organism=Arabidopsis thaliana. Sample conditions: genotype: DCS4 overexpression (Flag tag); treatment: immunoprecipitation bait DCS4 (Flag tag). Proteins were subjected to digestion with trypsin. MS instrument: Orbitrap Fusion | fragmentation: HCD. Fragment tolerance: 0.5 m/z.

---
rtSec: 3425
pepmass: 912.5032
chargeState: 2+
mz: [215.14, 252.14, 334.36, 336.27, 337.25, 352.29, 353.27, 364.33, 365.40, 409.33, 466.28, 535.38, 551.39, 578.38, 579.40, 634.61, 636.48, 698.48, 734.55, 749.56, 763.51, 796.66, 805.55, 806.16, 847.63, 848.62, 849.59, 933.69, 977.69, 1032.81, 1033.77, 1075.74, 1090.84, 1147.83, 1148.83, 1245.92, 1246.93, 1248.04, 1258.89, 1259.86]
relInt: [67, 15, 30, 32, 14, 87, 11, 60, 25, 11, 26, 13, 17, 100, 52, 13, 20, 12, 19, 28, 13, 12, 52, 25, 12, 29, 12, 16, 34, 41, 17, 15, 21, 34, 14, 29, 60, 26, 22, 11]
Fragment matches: 215.14 = y_2 or b_2; 334.36 = b_3-H2O or y_3-H2O; 352.29 = y_3 or b_3; 409.33 = b_4; 466.28 = b_5; 551.39 = a_6; 578.38 = y_5; 636.48 = b_7; 734.55 = y_7; 749.56 = b_8; 796.66 = y_16-H2O^2+ or b_16-H2O^2+; 805.55 = y_16^2+ or b_16^2+; 847.63 = y_8; 848.62 = b_9; 849.59 = b_9 13C; 977.69 = b_10; 1075.74 = y_10; 1090.84 = b_11; 1147.83 = b_12; 1148.83 = b_12 13C; 1245.92 = y_12; 1246.93 = b_13; 1248.04 = b_13 13C
Likeliest peptide: TIHGGIGLVELGVPEHPV, 99%
Precursor error: -1.3 ppm | Intensity explained: 66% | Bond coverage: 10 of 17 | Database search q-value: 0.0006 | Specificity: one end was not made by the enzyme | Order taken from the database: T1-G4, P14-V18